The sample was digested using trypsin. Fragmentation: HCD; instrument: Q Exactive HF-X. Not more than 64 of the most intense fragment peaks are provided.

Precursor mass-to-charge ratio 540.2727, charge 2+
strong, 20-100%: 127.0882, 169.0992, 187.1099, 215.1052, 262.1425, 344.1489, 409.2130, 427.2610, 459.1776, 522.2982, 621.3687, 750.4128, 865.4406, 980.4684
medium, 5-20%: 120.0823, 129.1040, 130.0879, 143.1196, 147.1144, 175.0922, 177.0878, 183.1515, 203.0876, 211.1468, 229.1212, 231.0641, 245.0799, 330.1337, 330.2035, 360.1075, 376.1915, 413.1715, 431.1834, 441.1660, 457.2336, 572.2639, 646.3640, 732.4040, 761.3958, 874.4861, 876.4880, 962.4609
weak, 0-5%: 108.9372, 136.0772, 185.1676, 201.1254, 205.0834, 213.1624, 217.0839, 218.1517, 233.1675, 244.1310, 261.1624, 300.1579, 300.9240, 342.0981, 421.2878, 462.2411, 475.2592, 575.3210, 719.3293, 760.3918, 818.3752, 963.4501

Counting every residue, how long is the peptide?
Residue count: 9.

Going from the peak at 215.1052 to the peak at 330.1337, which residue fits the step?
They sit 115.0285 apart, and that matches aspartate (D) (residue mass 115.0269).

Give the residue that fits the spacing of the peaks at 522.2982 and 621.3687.
The gap amounts to 99.0705; the matching residue is valine (V) at residue mass 99.0684.

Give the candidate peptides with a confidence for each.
{"VDDEVLFDK": 0.99}

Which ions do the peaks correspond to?
147.1144 (y1); 262.1425 (y2); 409.2130 (y3); 522.2982 (y4); 621.3687 (y5); 750.4128 (y6); 865.4406 (y7); 980.4684 (y8); 215.1052 (b2); 330.1337 (b3); 459.1776 (b4); 129.1040 (y1-H2O); 130.0879 (y1-NH3); 244.1310 (y2-H2O); 732.4040 (y6-H2O); 962.4609 (y8-H2O); 963.4501 (y8-NH3); 441.1660 (b4-H2O); 187.1099 (a2); 431.1834 (a4); 185.1676 (internal-VL-CO); 201.1254 (internal-EV-CO); 213.1624 (internal-VL); 217.0839 (internal-DE-CO); 229.1212 (internal-EV); 231.0641 (internal-DD); 233.1675 (internal-LF-CO); 245.0799 (internal-DE); 261.1624 (internal-LF); 342.0981 (internal-DDE-H2O); 344.1489 (internal-DEV); 360.1075 (internal-DDE); 376.1915 (internal-LFD); 457.2336 (internal-DEVL); 475.2592 (internal-VLFD); 120.0823 (imm(F))

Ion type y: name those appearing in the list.
y1, y2, y3, y4, y5, y6, y7 and y8.

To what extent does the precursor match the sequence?
Calculated m/z 540.2664 implies an error of +11.7 ppm.

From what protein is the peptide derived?
Co-chaperonin GroES (groES, A0AB35G1H9, Leuconostoc gelidum), residues 60 to 68.